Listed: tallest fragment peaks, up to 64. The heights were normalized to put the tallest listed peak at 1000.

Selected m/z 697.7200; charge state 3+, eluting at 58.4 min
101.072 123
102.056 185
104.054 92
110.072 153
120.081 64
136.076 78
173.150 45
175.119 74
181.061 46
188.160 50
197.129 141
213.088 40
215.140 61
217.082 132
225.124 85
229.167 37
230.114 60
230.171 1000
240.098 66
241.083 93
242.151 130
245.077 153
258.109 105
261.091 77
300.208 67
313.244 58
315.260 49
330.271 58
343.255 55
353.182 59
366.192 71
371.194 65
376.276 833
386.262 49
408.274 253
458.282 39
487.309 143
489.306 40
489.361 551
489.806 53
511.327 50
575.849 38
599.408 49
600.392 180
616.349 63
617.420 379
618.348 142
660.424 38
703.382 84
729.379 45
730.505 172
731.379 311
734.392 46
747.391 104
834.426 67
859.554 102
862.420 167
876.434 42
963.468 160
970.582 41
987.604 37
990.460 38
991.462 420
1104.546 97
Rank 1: DEEK(+229.16)MELQEIQLK(+229.16)
Match confidence: 0.50
Could also be: DEEK(+229.16)MEIQEIQLK(+229.16) (0.50)
Leucine and isoleucine cannot be told apart here.
Neutral mass: 2090.138 Da
Interpreted peaks, taking the likeliest candidate: y1 = 376.28; y2 = 489.36; y3 = 617.42; y4 = 730.51; y5 = 859.55; y6 = 987.60; b2 = 245.08; b4 = 731.38; b4^2+ = 366.19; b5 = 862.42; b6 = 991.46; b7 = 1104.55; y3-H2O = 599.41; y3-NH3 = 600.39; y6-NH3 = 970.58; a2 = 217.08; a4 = 703.38; a5 = 834.43; a6 = 963.47; int. QE-CO = 230.11; int. QE-H2O = 240.10; int. LQ = 242.15; int. QE = 258.11; int. ME = 261.09; int. ELQ-H2O = 353.18; int. ELQ = 371.19; int. EK(+229.16) = 487.31; int. K(+229.16)M = 489.31; int. EEK(+229.16) = 616.35; int. EK(+229.16)M = 618.35; int. EEK(+229.16)M = 747.39; Imm-Q = 101.07; Imm-E = 102.06; Imm-M = 104.05; intact tag = 230.17

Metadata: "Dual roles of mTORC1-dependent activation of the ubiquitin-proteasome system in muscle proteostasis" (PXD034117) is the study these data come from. Species of origin: Mus musculus. Experimental condition: material: skeletal muscle. The protease here was trypsin. Instrument = Q Exactive HF.